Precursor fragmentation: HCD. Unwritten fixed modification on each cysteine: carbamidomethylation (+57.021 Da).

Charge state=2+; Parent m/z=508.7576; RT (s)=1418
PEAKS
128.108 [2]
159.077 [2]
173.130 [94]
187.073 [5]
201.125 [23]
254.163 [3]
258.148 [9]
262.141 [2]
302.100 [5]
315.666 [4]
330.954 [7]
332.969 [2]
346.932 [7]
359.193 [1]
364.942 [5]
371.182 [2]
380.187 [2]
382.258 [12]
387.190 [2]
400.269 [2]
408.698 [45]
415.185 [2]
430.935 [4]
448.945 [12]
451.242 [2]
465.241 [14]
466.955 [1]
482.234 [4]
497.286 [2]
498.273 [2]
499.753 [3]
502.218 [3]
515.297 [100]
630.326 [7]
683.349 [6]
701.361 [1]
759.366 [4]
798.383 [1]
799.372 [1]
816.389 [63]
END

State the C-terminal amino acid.
That is aspartate (D).

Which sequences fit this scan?
SLGEDPRKD [99%]

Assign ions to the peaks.
ion	m/z
y2	262.141
y4	515.297
y5	630.326
y5++	315.666
y6	759.366
y6++	380.187
y7	816.389
y7++	408.698
y8++	465.241
b2	201.125
b3	258.148
b4	387.190
b5	502.218
y4-H2O	497.286
y4-NH3	498.273
y6-H2O++	371.182
y7-H2O	798.383
a2	173.130
a4	359.193
precursor-H2O++	499.753
int(GE-CO)	159.077
int(GE)	187.073
int(PR)	254.163
int(GED)	302.100
int(PRK)	382.258
int(LGED)	415.185

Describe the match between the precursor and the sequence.
Theoretical m/z 508.7540; mass error +7.1 ppm.

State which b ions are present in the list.
b2, b3, b4 and b5.

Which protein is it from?
tRNA wybutosine-synthesizing protein 5 (TYW5, A2RUC4), residues 109 to 117.

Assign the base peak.
You are looking at y4 at m/z 515.297, which corresponds to the last 4 residues (PRKD), charge 1+.